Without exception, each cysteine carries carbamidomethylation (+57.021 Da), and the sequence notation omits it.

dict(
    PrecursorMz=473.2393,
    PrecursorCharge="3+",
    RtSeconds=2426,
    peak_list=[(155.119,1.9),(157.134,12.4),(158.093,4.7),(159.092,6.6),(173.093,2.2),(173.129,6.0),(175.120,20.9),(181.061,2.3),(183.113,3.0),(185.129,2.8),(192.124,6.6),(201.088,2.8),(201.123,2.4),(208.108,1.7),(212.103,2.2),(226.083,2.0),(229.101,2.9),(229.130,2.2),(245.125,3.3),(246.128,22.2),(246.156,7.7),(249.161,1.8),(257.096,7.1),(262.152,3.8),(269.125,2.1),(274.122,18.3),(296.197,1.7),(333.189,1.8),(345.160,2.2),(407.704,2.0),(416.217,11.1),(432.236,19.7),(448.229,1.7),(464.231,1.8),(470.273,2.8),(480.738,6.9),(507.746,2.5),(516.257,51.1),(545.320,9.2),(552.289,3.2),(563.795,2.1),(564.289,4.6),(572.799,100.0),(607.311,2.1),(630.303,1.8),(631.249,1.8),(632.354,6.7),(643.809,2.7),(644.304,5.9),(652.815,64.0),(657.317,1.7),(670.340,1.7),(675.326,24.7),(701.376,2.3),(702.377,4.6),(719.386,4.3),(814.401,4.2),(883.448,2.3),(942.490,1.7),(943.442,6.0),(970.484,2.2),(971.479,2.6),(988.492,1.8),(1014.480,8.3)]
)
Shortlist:
1. LCLAERPNMASR (confidence 0.99)
PTMs: only the fixed ones
Molecular formula: C57H100N20O18S2
Theoretical neutral mass: 1416.6966 Da
Mass error: -0.4 ppm
Bond coverage: 10 of 11
Peak assignments: 157.134 internal LA-CO, 158.093 y_1-NH3, 173.093 internal AE-CO, 175.120 y_1, 185.129 internal LA, 201.088 internal AE, 212.103 internal PN, 245.125 y_2-NH3, 246.128 a_2, 262.152 y_2, 274.122 b_2, 333.189 y_3, 345.160 internal CLA, 407.704 y_7-NH3 2+, 416.217 y_7 2+, 464.231 y_4, 470.273 internal LAER, 480.738 y_8 2+, 507.746 y_9-NH3 2+, 516.257 y_9 2+, 563.795 y_10-H2O 2+, 564.289 y_10-NH3 2+, 572.799 y_10 2+, 643.809 y_11-H2O 2+, 644.304 y_11-NH3 2+, 652.815 y_11 2+, 657.317 y_6-H2O, 675.326 y_6, 814.401 y_7-NH3, 943.442 y_8-NH3, 1014.480 y_9-NH3

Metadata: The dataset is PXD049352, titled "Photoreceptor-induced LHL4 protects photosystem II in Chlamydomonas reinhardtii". The sample derives from Chlamydomonas reinhardtii. Protease: trypsin. The instrument was Orbitrap Exploris 480.